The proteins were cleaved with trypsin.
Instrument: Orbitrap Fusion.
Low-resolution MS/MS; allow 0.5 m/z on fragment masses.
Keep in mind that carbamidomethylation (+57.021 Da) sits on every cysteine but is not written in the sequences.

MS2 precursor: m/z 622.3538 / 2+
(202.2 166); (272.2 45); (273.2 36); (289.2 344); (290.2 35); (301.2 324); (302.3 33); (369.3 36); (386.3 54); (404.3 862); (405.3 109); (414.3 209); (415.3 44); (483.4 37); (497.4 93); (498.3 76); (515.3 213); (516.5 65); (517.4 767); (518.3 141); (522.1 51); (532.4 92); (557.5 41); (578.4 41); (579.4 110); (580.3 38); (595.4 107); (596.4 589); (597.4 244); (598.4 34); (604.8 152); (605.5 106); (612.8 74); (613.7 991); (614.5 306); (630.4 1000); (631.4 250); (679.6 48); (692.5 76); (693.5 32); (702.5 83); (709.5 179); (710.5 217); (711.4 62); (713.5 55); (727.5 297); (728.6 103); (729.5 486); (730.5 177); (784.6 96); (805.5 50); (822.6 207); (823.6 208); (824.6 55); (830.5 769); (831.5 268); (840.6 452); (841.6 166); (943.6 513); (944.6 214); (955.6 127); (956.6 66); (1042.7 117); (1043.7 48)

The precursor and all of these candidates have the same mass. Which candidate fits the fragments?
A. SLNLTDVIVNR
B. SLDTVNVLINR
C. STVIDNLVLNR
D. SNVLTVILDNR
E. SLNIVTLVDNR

Candidate D: SNVLTVILDNR. Matched b and y ions stand at 5 for A, 12 for B, 8 for C, 18 for D and 7 for E.

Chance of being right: 99%
Assigned peaks: 289.2: y2+, 404.3: y3+, 517.4: y4+, 630.4: y5+, 729.5: y6+, 830.5: y7+, 943.6: y8+, 1042.7: y9+, 522.1: y9++, 202.2: b2+, 301.2: b3+, 414.3: b4+, 515.3: b5+, 727.5: b7+, 840.6: b8+, 955.6: b9+, 272.2: y2-NH3+, 497.4: b5-H2O+, 596.4: b6-H2O+, 709.5: b7-H2O+, 710.5: b7-NH3+, 822.6: b8-H2O+, 823.6: b8-NH3+, 613.7: p-H2O++, 405.3: y3+ 13C, 415.3: b4+ 13C, 516.5: b5+ 13C, 518.3: y4+ 13C, 631.4: y5+ 13C, 728.6: b7+ 13C, 730.5: y6+ 13C, 824.6: b8-NH3+ 13C, 831.5: y7+ 13C, 841.6: b8+ 13C, 944.6: y8+ 13C, 956.6: b9+ 13C, 1043.7: y9+ 13C